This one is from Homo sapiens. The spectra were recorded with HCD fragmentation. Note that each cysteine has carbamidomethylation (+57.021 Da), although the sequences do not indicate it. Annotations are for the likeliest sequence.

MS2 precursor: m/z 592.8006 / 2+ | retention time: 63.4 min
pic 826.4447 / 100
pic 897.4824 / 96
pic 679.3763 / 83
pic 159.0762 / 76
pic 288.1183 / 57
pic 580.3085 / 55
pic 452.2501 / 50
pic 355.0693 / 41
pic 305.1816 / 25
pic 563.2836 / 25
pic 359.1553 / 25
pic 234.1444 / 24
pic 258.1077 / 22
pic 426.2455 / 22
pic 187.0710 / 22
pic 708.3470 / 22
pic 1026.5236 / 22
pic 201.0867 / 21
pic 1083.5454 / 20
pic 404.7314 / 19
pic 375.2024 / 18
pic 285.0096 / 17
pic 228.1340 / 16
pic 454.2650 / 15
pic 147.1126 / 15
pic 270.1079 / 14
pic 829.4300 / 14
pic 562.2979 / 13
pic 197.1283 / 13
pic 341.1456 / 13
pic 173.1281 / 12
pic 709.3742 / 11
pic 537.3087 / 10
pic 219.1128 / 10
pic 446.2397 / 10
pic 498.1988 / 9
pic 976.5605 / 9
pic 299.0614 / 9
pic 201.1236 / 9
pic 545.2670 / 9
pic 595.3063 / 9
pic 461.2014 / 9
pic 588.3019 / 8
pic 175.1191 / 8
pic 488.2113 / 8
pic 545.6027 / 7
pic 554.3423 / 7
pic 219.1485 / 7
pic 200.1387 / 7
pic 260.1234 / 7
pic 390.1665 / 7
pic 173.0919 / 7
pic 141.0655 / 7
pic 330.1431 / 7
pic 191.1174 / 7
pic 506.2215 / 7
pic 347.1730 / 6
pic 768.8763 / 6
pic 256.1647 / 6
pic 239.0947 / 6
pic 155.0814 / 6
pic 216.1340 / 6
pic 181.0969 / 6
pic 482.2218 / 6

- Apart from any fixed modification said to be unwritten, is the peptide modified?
  No, none to report.

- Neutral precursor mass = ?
  1183.587 Da, which is the difference m/z − 1.00728 multiplied by 2.

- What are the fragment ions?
  147.11 [y1 +K], 234.14 [y2 +S], 305.18 [y3 +A], 452.25 [y4 +F], 580.31 [y5 +Q], 679.38 [y6 +V], 826.44 [y7 +F], 897.48 [y8 +A], 1026.52 [y9 +E], 1083.55 [y10 +G], 159.08 [b2 +TG], 288.12 [b3 +E], 359.16 [b4 +A], 506.22 [b5 +F], 216.13 [y2-H2O], 562.30 [y5-H2O], 563.28 [y5-NH3], 141.07 [b2-H2O], 270.11 [b3-H2O], 341.15 [b4-H2O], 488.21 [b5-H2O], 260.12 [a3], 173.09 [int. EA-CO], 187.07 [int. GE], 191.12 [int. AF-CO], 200.14 [int. VQ-CO], 201.09 [int. EA], 219.11 [int. AF], 228.13 [int. VQ], 258.11 [int. GEA], 347.17 [int. QFA], 375.20 [int. FVQ], 446.24 [int. AFVQ]

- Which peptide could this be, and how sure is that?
  TGEAFVQFASK
Estimated confidence: 99%

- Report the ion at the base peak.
  m/z: 826.4447 | Ion: y7 | Description: the last 7 residues (FVQFASK), charge 1+